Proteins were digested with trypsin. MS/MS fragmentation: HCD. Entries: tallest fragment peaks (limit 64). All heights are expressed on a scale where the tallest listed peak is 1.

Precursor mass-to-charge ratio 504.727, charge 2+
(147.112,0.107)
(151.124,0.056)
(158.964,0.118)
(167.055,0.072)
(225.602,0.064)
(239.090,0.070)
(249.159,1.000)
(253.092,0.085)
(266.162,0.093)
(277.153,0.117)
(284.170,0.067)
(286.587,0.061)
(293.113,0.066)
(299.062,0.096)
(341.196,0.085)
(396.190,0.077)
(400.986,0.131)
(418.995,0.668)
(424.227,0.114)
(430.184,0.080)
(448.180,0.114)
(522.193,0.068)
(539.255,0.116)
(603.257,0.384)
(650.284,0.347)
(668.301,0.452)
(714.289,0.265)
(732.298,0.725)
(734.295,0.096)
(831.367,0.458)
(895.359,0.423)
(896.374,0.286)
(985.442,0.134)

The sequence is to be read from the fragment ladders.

Precursor m/z 504.727, charge 2+, neutral mass 1007.439 Da.

y ions read from the C-terminal end; the starting point is water plus a proton (19.018):
y1 147.112: +128.094 = K
y2 284.170: +137.058 = H
y3 341.196: +57.026 = G
y5 603.257: +262.061 = perhaps D + M(+15.99), or M + M (order unknown)
y6 732.298: +129.041 = E
y7 895.359: +163.061 = Y
The last y ion falls 113.09 short of MH+, which corresponds to L/I

Together the steps give LYE[262.061]GHK, with each open stretch written as its mass. L is written for L/I.

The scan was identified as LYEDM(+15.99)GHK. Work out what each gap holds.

DM(+15.99) accounts for the 262.061 gap (calc. 262.062).
The whole peptide comes to 1007.438 Da, against 1007.439 measured.

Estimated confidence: secure, 99%
Peaks accounted for:
y1+	147.112
a2+	249.159
y2-H2O+	266.162
b2+	277.153
y2+	284.170
int. YE	293.113
y3+	341.196
y4-CH4SO+	424.227
y7++	448.180
y5-CH4SO+	539.255
y5+	603.257
y6-CH4SO+	668.301
y6-H2O+	714.289
y6+	732.298
y7+	895.359